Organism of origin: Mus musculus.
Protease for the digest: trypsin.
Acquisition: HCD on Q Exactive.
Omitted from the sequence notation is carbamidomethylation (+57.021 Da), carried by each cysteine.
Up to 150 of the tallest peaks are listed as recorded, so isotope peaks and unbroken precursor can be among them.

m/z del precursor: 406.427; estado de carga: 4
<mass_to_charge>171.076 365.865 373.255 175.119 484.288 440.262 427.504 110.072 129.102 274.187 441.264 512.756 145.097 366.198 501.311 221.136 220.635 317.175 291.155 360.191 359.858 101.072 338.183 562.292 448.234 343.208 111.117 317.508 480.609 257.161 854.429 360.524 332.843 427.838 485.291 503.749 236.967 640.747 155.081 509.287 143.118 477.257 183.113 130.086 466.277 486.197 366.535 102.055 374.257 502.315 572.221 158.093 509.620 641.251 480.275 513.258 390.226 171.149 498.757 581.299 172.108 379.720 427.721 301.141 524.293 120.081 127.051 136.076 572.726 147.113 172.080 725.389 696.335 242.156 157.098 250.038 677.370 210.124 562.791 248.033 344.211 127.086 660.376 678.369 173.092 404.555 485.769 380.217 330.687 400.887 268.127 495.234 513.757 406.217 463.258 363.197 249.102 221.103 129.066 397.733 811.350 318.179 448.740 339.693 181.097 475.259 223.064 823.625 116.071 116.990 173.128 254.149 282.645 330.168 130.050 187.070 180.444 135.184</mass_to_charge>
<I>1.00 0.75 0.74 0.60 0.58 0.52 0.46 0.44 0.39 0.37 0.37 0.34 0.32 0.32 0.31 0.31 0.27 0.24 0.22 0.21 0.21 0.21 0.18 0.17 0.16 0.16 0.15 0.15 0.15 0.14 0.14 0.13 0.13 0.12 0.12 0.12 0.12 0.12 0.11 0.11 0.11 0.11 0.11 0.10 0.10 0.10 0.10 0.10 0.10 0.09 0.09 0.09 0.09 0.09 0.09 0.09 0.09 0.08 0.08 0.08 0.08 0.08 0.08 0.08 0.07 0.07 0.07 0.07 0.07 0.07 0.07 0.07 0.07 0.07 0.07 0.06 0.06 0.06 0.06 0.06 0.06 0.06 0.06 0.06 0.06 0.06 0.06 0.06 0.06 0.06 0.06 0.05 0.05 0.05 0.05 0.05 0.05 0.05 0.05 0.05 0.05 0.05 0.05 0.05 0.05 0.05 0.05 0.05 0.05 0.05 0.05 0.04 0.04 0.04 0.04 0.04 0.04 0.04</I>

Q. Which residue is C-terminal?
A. R, arginine.

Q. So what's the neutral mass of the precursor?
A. M = (m/z − 1.00728) × 4 = 1621.679 Da.

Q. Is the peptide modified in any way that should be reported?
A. None.

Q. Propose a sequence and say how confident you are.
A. TAGIHGDCDDDKYR, 0.99

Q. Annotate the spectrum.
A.
ion	m/z
y1	175.119
y10 3+	427.504
immonium H	110.072
a2	145.097
y4 2+	291.155
y2	338.183
y10 3+ M+1	427.838
y10 2+	640.747
b2-H2O	155.081
y3	466.277
y7 2+	486.197
y9 2+	572.221
y1-NH3	158.093
y10 2+ M+1	641.251
y4	581.299
immonium Y	136.076
y9 2+ M+1	572.726
y5	696.335
b2	173.092
y6	811.350
y4-NH3 2+	282.645

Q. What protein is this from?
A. Zinc finger protein-like 1 (Zfpl1, Q9DB43), residues 223 to 236 (shared; other genes: 1).

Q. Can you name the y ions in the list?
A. y1, y2, y3, y4, y5, y6, y7, y9 and y10.

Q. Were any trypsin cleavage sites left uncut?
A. The number of missed sites is 1: after K12.

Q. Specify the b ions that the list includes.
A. b2.